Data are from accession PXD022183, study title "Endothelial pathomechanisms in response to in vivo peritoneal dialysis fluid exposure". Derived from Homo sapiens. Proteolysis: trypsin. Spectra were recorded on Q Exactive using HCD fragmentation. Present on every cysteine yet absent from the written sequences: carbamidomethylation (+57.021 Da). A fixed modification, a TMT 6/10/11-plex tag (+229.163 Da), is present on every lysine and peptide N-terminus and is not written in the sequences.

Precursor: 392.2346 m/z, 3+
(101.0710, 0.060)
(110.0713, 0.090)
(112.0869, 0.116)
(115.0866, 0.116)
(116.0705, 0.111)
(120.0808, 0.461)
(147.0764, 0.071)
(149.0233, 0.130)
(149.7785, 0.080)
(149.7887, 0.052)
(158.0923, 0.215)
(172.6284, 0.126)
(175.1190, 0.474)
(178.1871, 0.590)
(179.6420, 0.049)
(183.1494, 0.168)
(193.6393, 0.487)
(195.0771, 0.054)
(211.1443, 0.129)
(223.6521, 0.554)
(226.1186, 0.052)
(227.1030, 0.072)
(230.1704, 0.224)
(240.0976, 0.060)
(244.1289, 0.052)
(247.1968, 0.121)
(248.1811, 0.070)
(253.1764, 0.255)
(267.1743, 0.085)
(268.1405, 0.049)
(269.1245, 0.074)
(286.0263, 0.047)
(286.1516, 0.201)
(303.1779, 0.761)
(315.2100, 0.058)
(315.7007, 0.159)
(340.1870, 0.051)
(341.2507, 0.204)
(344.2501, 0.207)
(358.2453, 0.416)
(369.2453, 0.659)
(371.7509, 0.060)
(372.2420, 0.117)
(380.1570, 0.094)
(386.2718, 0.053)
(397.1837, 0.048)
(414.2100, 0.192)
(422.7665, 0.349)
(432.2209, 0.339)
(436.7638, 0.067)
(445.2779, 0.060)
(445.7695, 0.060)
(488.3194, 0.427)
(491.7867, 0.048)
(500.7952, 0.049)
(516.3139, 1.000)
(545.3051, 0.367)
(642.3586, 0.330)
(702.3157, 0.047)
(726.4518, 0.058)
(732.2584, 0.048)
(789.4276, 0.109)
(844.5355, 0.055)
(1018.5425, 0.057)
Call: RFPLEQR [99%]
Modifications: only the fixed ones | Formula: C50[13C]4H88N15[15N]O13 | Calculated mass: 1173.6821 Da | Precursor mass error: -0.1 ppm | Backbone bonds with an ion: 6 of 6 | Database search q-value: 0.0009 | Source protein: Mitochondrial disaggregase (CLPB, Q9H078) | Location: 336-342 | Measured neutral mass: 1173.682 Da | Order taken from the database: none
Fragment matches: 516.3139 = b2-NH3, 303.1779 = y2, 193.6393 = b1(2+), 175.1190 = y1, 120.0808 = imm F, 545.3051 = y4, 432.2209 = y3, 642.3586 = y5, 230.1704 = whole tag, 158.0923 = y1-NH3, 286.1516 = y2-NH3, 414.2100 = y3-H2O, 183.1494 = PL-CO internal, 315.7007 = b3(2+), 211.1443 = PL internal, 372.2420 = b4(2+), 112.0869 = imm R-NH3, 789.4276 = y6, 267.1743 = b2(2+), 436.7638 = b5(2+), 101.0710 = imm Q, 726.4518 = b4-NH3, 386.2718 = b1, 340.1870 = PLE internal, 500.7952 = b6(2+), 491.7867 = b6-H2O(2+)